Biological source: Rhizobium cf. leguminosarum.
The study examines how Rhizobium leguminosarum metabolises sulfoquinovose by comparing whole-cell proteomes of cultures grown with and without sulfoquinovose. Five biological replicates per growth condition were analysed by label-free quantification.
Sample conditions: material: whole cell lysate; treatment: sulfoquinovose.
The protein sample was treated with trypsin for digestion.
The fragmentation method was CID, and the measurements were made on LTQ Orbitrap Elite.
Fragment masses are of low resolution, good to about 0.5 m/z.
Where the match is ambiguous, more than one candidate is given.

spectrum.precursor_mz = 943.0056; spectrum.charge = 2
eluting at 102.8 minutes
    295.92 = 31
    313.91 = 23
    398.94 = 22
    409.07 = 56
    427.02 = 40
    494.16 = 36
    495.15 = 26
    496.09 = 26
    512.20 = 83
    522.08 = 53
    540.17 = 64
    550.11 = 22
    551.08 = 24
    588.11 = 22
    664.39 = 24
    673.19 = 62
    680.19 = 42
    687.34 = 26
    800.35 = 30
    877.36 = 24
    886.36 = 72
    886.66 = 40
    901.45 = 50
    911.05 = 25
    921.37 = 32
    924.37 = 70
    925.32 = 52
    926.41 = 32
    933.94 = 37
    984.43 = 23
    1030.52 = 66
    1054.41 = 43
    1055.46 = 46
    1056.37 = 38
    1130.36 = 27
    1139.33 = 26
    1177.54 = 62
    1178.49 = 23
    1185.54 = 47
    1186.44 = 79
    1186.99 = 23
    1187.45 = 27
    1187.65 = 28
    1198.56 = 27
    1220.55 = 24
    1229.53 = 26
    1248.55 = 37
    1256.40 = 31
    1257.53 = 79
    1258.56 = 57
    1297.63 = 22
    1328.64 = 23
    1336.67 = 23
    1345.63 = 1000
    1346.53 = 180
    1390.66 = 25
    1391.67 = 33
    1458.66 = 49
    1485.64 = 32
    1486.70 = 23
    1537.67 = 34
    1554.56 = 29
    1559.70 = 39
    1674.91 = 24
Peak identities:
588.11  y5
687.34  y6
800.35  y7
901.45  y8
1030.52  y9
1177.54  y10
1248.55  y11
1345.63  y12
1458.66  y13
1559.70  y14
1674.91  y15
886.36  y16²⁺
427.02  b4
540.17  b5
984.43  b9
1198.56  b11
1297.63  b12
1554.56  b14
1328.64  y12-NH3
409.07  b4-H2O
1537.67  b14-NH3
512.20  a5
933.94  precursor-H2O²⁺
1178.49  y10 13C
1346.53  y12 13C
Suggested sequence: IPDTLPAFETLVQEGVR
Probability correct: 99%
Lower-ranked matches: -
Mods: none
Mass error: -1.4 ppm
Share of listed intensity explained: 60%
Bonds covered: 13 of 16
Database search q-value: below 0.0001
Residues the ladder does not order: Q13-E14, G15-R17